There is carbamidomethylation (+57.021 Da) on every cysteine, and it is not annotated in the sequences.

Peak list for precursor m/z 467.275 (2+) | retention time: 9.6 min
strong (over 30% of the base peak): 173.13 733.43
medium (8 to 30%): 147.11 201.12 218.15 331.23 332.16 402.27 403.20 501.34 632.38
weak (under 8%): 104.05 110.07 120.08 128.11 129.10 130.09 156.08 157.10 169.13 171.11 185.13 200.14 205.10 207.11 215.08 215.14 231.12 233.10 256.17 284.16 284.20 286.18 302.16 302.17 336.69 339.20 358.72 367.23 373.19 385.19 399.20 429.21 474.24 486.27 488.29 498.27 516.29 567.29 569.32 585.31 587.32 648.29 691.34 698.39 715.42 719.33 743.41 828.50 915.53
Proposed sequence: SLTMVALAK
Match confidence: weak
Runners-up: SLTMVAIAK [weak]
The sequence fits with Ile and with Leu.
Precursor neutral mass: 932.535 Da
Annotation (top candidate): 173.13 a2, 733.43 y7, 501.34 y5, 201.12 b2, 632.38 y6, 403.20 internal-TMVA, 402.27 y4, 218.15 y2, 331.23 y3, 147.11 y1, 332.16 internal-TMV, 205.10 internal-TM-CO, 233.10 internal-TM, 129.10 y1-H2O, 828.50 y8-H2O, 130.09 y1-NH3, 302.16 internal-MVA, 302.17 b3, 284.16 b3-H2O, 215.14 internal-LT, 284.20 internal-VAL, 585.31 b6-H2O, 256.17 internal-ALA, 215.08 internal-TM-H2O, 185.13 internal-AL, 171.11 internal-VA, 698.39 b7-H2O, 104.05 M immonium, 200.14 y2-H2O, 231.12 internal-MV

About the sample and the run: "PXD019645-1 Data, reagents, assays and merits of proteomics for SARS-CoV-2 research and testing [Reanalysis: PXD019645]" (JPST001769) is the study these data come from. Peptides were produced with trypsin as the protease. What were the spectra measured on? Orbitrap Fusion Lumos.